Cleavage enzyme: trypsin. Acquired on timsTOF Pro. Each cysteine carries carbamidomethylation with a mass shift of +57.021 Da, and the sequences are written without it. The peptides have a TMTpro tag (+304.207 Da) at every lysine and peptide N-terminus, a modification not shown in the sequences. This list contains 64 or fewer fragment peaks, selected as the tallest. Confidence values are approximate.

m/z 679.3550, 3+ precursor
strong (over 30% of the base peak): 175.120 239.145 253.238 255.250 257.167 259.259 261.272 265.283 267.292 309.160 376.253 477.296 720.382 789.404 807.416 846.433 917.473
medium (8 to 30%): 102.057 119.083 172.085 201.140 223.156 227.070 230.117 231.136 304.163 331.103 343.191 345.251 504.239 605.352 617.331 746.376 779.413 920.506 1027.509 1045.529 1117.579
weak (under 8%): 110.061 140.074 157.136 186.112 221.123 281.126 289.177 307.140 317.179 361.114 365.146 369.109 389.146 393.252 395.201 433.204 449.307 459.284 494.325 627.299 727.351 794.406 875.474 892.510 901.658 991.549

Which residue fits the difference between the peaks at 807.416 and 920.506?
The interval measures 113.090 and matches leucine or isoleucine (L/I), residue mass 113.084.

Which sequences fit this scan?
ATQDSLAQATQLAEER
Confidence: 0.99

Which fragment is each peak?
y1 at 175.120 | y2 at 304.163 | b1 at 376.253 | y3 at 433.204 | a2 at 449.307 | b2-H2O at 459.284 | b2 at 477.296 | y4 at 504.239 | b3 at 605.352 | y5 at 617.331 | b4 at 720.382 | b5-H2O at 789.404 | b5 at 807.416 | y7 at 846.433 | a6 at 892.510 | y8 at 917.473 | b6 at 920.506 | b7 at 991.549 | y9-H2O at 1027.509 | y9 at 1045.529

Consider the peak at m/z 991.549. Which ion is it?
m/z 991.549 is identified as b7, representing the first 7 residues (ATQDSLA), charge 1+.